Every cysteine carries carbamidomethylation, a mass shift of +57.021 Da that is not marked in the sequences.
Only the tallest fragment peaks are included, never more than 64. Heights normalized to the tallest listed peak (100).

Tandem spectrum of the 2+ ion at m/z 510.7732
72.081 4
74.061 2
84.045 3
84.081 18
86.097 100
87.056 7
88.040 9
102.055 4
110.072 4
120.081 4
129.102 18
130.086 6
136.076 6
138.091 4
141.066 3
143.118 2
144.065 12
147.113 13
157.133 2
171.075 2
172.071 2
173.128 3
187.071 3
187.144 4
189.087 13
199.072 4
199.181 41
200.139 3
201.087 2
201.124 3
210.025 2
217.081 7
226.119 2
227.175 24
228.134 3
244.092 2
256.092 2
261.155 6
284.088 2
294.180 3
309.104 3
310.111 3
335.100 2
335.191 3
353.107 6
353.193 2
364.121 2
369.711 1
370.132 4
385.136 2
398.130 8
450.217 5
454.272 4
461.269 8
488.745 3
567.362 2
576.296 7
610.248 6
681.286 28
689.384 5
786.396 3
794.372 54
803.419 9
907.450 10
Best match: ILIACN(deam)STK
Assignment confidence: confident
Runners-up: nothing close
Mods: deamidation on N6; Intensity explained: 64%; Protein match: Dipeptidyl-peptidase-4 (SAMN05444388_101522, A0A1M5GQZ5); Organism: Flavobacterium johnsoniae; Stretches of unproven order: S7-T8
Assigned peaks:
74.06: immonium T
84.08: immonium K-NH3
86.10: immonium L/I
129.10: y1-H2O
130.09: y1-NH3
147.11: y1
171.08: internal-ST-H2O
189.09: internal-ST
199.18: a2
227.18: b2
335.19: y3
450.22: y4
610.25: y5
681.29: y6
794.37: y7
907.45: y8

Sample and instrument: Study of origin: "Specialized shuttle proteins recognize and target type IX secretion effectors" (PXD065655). Origin (species): Flavobacterium johnsoniae. Experimental condition: strain: CJ1827 (streptomycin-resistant derivative of ATCC 17061); material: cell lysate; medium: Casitone Yeast Extract (CYE); extract: anti-GFP co-immunoprecipitation after DSSO cross-linking. enzyme=trypsin. Instrument: Q Exactive Plus. Charge deconvolution was applied to those fragments whose charge was readable.